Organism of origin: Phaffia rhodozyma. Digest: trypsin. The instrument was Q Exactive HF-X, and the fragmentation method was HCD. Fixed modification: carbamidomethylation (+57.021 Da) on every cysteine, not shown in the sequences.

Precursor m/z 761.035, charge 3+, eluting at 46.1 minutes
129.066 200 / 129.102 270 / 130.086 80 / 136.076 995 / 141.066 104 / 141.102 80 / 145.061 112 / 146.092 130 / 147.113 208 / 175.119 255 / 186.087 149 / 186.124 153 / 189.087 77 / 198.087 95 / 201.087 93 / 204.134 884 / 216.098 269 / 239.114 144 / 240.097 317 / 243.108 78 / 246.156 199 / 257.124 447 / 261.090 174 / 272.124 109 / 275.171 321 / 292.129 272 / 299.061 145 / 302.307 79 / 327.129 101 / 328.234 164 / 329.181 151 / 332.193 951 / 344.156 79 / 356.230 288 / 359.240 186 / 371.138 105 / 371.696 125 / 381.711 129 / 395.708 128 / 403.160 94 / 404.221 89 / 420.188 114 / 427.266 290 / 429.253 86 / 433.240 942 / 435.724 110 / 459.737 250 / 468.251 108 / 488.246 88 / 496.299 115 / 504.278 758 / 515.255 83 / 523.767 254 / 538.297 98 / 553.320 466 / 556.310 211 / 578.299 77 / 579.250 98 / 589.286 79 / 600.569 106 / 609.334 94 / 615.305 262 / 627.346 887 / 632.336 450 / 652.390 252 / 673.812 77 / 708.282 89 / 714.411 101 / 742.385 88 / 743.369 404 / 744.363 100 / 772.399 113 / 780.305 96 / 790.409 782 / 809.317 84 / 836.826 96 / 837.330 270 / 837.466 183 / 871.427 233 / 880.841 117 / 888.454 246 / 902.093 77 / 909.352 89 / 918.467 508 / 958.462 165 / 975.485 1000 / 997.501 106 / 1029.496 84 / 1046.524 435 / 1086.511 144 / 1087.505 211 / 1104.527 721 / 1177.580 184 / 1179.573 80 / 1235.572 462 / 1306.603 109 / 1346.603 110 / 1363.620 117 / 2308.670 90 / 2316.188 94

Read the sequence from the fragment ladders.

Converting the precursor at m/z 761.035 (3+) to neutral mass gives 2280.083 Da.

y ladder, read from the C-terminal end, beginning with water plus a proton (19.018):
y1 147.113: +128.095 = K
y2 204.134: +57.021 = G
y3 275.171: +71.037 = A
y4 332.193: +57.022 = G
y5 433.240: +101.047 = T
y6 504.278: +71.038 = A
y7 632.336: +128.058 = Q
y9 888.454: +256.118 = tentatively Q + Q
y10 975.485: +87.031 = S
y11 1104.527: +129.042 = E
y12 1235.572: +131.045 = M
y13 1363.620: +128.048 = Q
How far from the last y ion to MH+? 917.47 = an unresolved gap

Here is the b series, read from the N-terminus and starting from a proton (1.007):
b(n) 356.230: +355.223 = an unresolved gap
b(n) 427.266: +71.036 = A
b(n) 556.310: +129.044 = E
b(n) 627.346: +71.036 = A
b(n) 790.409: +163.063 = Y
b(n) 918.467: +128.058 = Q
b(n) 1046.524: +128.057 = Q
b(n) 1306.603: +260.079 = tentatively E + M, order unknown

Together the steps give <355.223>AEAYQQMES<256.118>QATGAGK, with each open stretch written as its mass.

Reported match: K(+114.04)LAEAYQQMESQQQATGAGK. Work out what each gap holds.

355.223 = K(+114.04)L (calculated 355.222)
256.118 = QQ (calculated 256.117)
Total: 2280.080 Da calculated, 2280.083 Da from the precursor.

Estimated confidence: 99%
Marked peaks:
- 129.066: GA internal
- 129.102: y1-H2O
- 130.086: y1-NH3
- 136.076: imm Y
- 147.113: y1
- 186.087: GAG internal
- 186.124: y2-H2O
- 198.087: SQ-H2O internal
- 201.087: AE internal
- 204.134: y2
- 216.098: SQ internal
- 257.124: QQ internal
- 261.090: ME internal
- 272.124: AEA internal
- 275.171: y3
- 292.129: YQ internal
- 328.234: a2
- 332.193: y4
- 344.156: SQQ internal
- 356.230: b2
- 371.696: y8-H2O++
- 395.708: b6++
- 420.188: YQQ internal
- 427.266: b3
- 433.240: y5
- 435.724: y9-H2O++
- 459.737: b7++
- 488.246: y10++
- 504.278: y6
- 515.255: b8-NH3++
- 523.767: b8++
- 538.297: b4-H2O
- 556.310: b4
- 589.286: b9++
- 609.334: b5-H2O
- 615.305: y7-NH3
- 627.346: b5
- 632.336: y7
- 742.385: y8-H2O
- 743.369: y8-NH3
- 772.399: b6-H2O
- 790.409: b6
- 871.427: y9-NH3
- 888.454: y9
- 918.467: b7
- 958.462: y10-NH3
- 975.485: y10
- 1029.496: b8-NH3
- 1046.524: b8
- 1086.511: y11-H2O
- 1087.505: y11-NH3
- 1104.527: y11
- 1235.572: y12
- 1306.603: b10
- 1346.603: y13-NH3
- 1363.620: y13